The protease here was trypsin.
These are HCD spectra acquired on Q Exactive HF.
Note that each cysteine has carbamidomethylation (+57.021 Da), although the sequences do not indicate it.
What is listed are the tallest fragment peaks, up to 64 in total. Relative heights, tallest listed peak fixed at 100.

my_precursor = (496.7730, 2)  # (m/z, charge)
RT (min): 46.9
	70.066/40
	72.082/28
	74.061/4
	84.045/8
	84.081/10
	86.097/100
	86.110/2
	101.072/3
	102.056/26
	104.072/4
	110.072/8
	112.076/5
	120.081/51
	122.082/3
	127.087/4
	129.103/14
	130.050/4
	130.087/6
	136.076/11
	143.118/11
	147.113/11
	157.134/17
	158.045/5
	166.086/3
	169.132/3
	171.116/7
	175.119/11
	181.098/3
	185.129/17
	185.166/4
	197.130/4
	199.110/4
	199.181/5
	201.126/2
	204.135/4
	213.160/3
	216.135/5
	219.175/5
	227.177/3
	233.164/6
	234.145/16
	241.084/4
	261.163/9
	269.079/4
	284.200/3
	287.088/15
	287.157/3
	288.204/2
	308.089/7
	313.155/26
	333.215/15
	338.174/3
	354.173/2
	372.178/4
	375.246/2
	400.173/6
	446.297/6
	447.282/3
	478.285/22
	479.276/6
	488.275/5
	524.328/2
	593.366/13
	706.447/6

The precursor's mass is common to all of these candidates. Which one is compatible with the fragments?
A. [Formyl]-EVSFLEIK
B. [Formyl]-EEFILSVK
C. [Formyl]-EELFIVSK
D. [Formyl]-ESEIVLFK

Best fit: C

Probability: 0.90
Marked peaks: imm V (72.082), imm E-H2O (84.045), imm K-NH3 (84.081), imm L/I (86.097), imm E (102.056), imm F (120.081), y1-H2O (129.103), a1 (130.050), y1-NH3 (130.087), y1 (147.113), b1 (158.045), internal-IV-CO (185.166), internal-IV (213.160), y2-H2O (216.135), y2 (234.145), b2-H2O (269.079), b2 (287.088), y3 (333.215), a3 (372.178), b3 (400.173), y4 (446.297), y5 (593.366), y6 (706.447)